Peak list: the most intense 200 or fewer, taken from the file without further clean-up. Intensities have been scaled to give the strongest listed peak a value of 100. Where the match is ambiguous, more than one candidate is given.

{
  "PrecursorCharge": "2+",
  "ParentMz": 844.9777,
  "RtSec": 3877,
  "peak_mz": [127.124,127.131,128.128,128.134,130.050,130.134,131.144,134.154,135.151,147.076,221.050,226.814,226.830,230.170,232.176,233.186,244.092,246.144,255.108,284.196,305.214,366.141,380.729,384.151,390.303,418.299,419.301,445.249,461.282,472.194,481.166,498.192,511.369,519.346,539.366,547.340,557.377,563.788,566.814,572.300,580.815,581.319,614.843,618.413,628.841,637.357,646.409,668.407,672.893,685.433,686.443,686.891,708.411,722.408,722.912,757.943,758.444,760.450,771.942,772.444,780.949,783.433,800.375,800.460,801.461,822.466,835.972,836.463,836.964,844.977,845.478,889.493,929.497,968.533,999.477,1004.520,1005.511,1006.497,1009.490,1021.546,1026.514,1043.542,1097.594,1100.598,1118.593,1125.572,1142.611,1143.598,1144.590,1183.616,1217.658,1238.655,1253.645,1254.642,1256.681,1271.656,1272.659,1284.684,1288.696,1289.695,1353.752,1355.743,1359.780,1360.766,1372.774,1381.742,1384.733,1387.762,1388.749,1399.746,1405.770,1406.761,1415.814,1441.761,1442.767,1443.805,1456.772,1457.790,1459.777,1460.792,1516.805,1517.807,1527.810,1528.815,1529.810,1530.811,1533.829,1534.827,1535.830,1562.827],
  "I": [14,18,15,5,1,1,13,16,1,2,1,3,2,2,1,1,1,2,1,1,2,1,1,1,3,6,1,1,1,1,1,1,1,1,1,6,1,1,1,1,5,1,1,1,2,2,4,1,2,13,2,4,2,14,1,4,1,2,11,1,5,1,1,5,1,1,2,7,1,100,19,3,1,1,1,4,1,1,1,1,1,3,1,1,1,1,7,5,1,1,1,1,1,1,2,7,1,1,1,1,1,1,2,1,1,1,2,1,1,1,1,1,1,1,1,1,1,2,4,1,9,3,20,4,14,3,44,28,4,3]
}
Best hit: (+304.21)-LEVNEDRIVAVQ (secure, 99%)
Formula: C67[13C]7H126N18[15N]2O24
Monoisotopic mass: 1687.9429 Da
Explained intensity: 64%
Backbone bonds with an ion: 11 of 11
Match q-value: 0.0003
Peak annotations:
127.124 tag reporter
127.131 tag reporter
128.128 tag reporter
128.134 tag reporter
130.134 tag reporter
131.144 tag reporter
134.154 tag reporter
135.151 tag reporter
147.076 y1
244.092 int NE
246.144 y2
284.196 int IVA
305.214 whole tag
390.303 a1
418.299 b1
419.301 b1 isotope
519.346 a2
547.340 b2
572.300 b7-NH3++
580.815 b7++
581.319 b7++ isotope
618.413 a3
628.841 b8-NH3++
637.357 b8++
646.409 b3
668.407 y6-NH3
685.433 y6
686.443 y6 isotope
686.891 b9++
722.408 b10++
722.912 b10++ isotope
760.450 b4
771.942 b11++
772.444 b11++ isotope
783.433 y7-NH3
800.460 y7
801.461 y7 isotope
835.972 parent-H2O++
836.463 parent-NH3++
836.964 parent-NH3++ isotope
844.977 parent++
845.478 parent++ isotope
889.493 b5
929.497 y8
1004.520 b6
1026.514 y9-NH3
1043.542 y9
1142.611 y10
1143.598 b7-NH3
1253.645 y11-H2O
1254.642 y11-H2O isotope
1256.681 b8-NH3
1271.656 y11
1272.659 y11 isotope
1355.743 b9-NH3
1372.774 b9
1415.814 a10
1443.805 b10

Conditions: Enzyme: trypsin. Data acquired on Orbitrap Fusion Lumos.